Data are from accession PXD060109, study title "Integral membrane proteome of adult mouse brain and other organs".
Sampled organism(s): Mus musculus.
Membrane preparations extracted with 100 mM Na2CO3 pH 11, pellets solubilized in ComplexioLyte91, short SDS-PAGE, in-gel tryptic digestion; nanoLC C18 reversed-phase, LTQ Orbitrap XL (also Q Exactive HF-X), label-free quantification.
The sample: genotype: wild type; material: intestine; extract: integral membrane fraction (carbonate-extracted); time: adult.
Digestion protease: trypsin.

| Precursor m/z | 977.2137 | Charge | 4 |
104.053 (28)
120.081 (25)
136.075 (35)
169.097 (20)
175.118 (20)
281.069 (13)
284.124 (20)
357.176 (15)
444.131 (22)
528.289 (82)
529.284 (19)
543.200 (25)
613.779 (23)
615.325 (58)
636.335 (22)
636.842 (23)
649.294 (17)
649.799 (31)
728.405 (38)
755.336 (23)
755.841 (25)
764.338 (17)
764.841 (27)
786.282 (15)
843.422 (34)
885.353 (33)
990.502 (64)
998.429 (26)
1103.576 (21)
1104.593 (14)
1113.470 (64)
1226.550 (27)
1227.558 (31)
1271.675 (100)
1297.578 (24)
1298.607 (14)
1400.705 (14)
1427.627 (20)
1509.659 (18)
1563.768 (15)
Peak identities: 104.05 immonium M; 120.08 immonium F; 136.08 immonium Y; 169.10 internal PA; 175.12 y1+; 281.07 b2+; 357.18 internal ADGL; 444.13 b3+; 528.29 y4+; 543.20 b4+; 613.78 b11++; 615.33 y5+; 636.34 y11++; 636.84 y11++ isotope; 649.29 b12++; 728.41 y6+; 755.34 b14-H2O++; 755.84 b14-H2O++ isotope; 764.34 b14++; 764.84 b14++ isotope; 786.28 b7+; 843.42 y7+; 885.35 b8+; 990.50 y8+; 998.43 b9+; 1103.58 y9+; 1113.47 b10+; 1226.55 b11+; 1227.56 b11+ isotope; 1271.68 y11+; 1297.58 b12+; 1400.71 y12+; 1509.66 b14-H2O+; 1563.77 y13+
Candidates: {"C[+39.9949]HYVGADVLDLAETMVASADGLAYEPALFDLSPQQR": "75%"}